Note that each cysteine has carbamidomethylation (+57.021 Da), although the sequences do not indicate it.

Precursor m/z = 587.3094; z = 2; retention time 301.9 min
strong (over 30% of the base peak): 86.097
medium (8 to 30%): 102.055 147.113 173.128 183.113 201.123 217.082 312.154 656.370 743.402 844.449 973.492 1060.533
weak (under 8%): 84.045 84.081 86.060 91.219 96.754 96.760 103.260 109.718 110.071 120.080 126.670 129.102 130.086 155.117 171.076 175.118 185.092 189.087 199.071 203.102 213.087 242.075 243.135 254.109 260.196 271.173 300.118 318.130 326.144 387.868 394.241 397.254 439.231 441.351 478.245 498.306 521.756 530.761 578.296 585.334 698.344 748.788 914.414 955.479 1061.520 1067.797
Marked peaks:
147.113 → y1 +K
260.196 → y2 +I
397.254 → y3 +H
498.306 → y4 +T
585.334 → y5 +S
656.370 → y6 +A
743.402 → y7 +S
844.449 → y8 +T
973.492 → y9 +E
1060.533 → y10 +S
530.761 → y10^2
201.123 → b2 +IS
914.414 → b9
129.102 → y1-H2O
130.086 → y1-NH3
955.479 → y9-H2O
478.245 → y9-H2O^2
521.756 → y10-H2O^2
183.113 → b2-H2O
312.154 → b3-H2O
173.128 → a2
578.296 → p-H2O^2
171.076 → internal TS-H2O
189.087 → internal TS
199.071 → internal SE-H2O
217.082 → internal SE
300.118 → internal SET-H2O
318.130 → internal SET
326.144 → internal STH
439.231 → internal STHI
84.045 → immonium E-H2O
84.081 → immonium K-NH3
86.097 → immonium L/I
102.055 → immonium E
110.071 → immonium H
Peptide matches:
1. ISETSASTHIK [very strong, 99%]
Error: +0.5 ppm; Source protein: H15 domain-containing protein (TRIADDRAFT_53828, B3RQA0); Neutral mass: 1172.604 Da

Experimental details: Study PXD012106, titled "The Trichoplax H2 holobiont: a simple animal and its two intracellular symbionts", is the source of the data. The sample analysed here came from Trichoplax sp. H2. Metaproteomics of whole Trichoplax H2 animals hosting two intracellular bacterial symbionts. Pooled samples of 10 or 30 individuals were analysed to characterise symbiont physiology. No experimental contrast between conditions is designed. Sample details: material: whole animals. The proteins were cleaved with trypsin. Instrument: Q Exactive; fragmentation: HCD.